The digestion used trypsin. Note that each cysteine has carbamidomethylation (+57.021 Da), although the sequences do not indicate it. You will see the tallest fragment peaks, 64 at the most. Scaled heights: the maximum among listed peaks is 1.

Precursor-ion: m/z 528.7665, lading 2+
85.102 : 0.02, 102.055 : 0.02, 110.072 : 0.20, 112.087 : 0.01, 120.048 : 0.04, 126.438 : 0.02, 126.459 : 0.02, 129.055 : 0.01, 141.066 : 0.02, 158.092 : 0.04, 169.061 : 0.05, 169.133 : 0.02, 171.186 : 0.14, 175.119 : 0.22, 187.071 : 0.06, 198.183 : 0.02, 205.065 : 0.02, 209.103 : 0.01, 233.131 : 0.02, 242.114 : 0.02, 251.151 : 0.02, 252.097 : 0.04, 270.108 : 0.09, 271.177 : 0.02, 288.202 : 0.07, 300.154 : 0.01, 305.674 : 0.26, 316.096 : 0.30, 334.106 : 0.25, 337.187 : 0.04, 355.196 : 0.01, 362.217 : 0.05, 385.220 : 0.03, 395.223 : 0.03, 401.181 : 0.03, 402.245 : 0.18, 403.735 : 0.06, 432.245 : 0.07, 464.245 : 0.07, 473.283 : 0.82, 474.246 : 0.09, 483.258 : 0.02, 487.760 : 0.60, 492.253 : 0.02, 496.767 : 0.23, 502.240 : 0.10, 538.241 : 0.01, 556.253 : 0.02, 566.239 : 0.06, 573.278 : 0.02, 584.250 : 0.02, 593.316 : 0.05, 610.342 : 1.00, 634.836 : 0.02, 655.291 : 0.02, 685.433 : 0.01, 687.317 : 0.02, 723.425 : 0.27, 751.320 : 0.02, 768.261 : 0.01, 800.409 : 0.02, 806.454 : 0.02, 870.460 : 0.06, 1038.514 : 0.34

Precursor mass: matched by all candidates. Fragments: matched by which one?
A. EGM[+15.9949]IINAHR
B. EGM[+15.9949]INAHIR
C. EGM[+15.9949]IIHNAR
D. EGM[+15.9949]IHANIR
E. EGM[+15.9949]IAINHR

The answer is D, EGM[+15.9949]IHANIR.

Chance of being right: 0.99
Assignments:
y1 175.119
y2 288.202
y3 402.245
y4 473.283
y5 610.342
y5++ 305.674
y6 723.425
y6++ 362.217
y7 870.460
y8++ 464.245
b2 187.071
b3 334.106
b5 584.250
b6 655.291
y1-NH3 158.092
y2-NH3 271.177
y3-NH3 385.220
y5-NH3 593.316
y8-CH4SO++ 432.245
b2-H2O 169.061
b3-CH4SO 270.108
b3-H2O 316.096
b5-H2O 566.239
b7-H2O 751.320
a1 102.055
a5 556.253
p-CH4SO++ 496.767
int GM[+15.9949] 205.065
int HA 209.103
int IH 251.151
immonium H 110.072
immonium R-NH3 112.087